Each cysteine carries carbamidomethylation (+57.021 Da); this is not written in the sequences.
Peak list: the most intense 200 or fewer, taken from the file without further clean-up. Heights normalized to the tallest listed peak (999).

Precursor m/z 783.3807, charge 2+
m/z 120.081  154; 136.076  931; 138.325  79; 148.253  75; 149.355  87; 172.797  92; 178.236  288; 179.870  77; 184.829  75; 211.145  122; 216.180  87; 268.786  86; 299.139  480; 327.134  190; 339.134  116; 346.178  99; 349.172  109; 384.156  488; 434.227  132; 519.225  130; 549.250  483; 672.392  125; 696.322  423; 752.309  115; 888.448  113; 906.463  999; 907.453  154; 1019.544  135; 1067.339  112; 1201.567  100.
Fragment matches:
mz,ion
434.23,y4
549.25,y5
696.32,y6
906.46,y8
1019.54,y9
327.13,b2
384.16,b3
888.45,y8-18
299.14,a2
211.15,internal LP
120.08,immonium F
136.08,immonium Y
Rank 1: YYGYLPIFN(deam)GETK
Probability correct: 0.99
Modifications: deamidation on N9 | Intensity explained: 70% | Backbone bonds with an ion: 7 of 12 | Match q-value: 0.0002 | Source protein: Uncharacterized protein LOC113503629 isoform X1 (LOC113503629, A0A7E5WLB1) | Residues: 379-391 | Organism: Trichoplusia ni | Measured neutral mass: 1564.747 Da | Order taken from the database: P6-I7, G10-K13

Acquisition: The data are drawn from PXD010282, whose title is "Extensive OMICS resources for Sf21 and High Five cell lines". The study's record names Spodoptera frugiperda and Trichoplusia ni. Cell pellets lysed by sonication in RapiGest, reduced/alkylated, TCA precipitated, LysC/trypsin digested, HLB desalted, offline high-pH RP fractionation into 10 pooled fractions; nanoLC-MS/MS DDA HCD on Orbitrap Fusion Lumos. Experimental condition: strain: High Five; material: cells; extract: tryptic peptides, high pH reversed-phase prefractionated; method: MaxQuant Andromeda peak list, HCD FTMS. Proteins were proteolysed with trypsin. Fragment peaks have been charge-reduced to 1+ wherever their charge could be determined.